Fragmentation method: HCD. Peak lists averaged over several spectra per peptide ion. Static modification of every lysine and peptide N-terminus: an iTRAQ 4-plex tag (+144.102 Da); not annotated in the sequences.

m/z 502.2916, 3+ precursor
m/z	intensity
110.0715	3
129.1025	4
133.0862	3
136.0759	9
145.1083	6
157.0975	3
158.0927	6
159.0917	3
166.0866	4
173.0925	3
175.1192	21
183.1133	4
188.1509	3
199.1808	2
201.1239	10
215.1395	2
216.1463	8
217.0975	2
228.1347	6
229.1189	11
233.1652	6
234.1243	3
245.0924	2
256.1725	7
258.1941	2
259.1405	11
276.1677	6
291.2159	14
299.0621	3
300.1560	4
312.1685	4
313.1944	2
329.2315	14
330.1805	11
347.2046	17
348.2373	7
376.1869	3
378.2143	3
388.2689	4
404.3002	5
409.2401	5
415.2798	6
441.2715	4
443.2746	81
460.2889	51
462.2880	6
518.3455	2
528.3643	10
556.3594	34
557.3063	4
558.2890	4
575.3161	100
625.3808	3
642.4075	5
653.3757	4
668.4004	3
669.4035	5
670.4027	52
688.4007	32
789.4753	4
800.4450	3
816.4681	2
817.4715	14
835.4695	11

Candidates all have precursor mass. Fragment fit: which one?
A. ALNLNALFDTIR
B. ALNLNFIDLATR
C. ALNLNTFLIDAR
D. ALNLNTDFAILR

Which one? B, ALNLNFIDLATR.

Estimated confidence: 0.99
Assigned peaks: y(1) 175.1192, y(2) 276.1677, y(3) 347.2046, y(4) 460.2889, y(5) 575.3161, y(6) 688.4007, y(7) 835.4695, b(1) 216.1463, b(2) 329.2315, b(3) 443.2746, b(4) 556.3594, b(5) 670.4027, b(6) 817.4715, y(1)-NH3 158.0927, y(2)-NH3 259.1405, y(3)-NH3 330.1805, y(5)-H2O 557.3063, y(5)-NH3 558.2890, b(5)-NH3 653.3757, b(6)-NH3 800.4450, a(1) 188.1509, a(3) 415.2798, a(4) 528.3643, a(5) 642.4075, a(6) 789.4753, int AT 173.0925, int ID-CO 201.1239, int LN 228.1347, int ID 229.1189, int DLA 300.1560, int FID 376.1869, whole tag 145.1083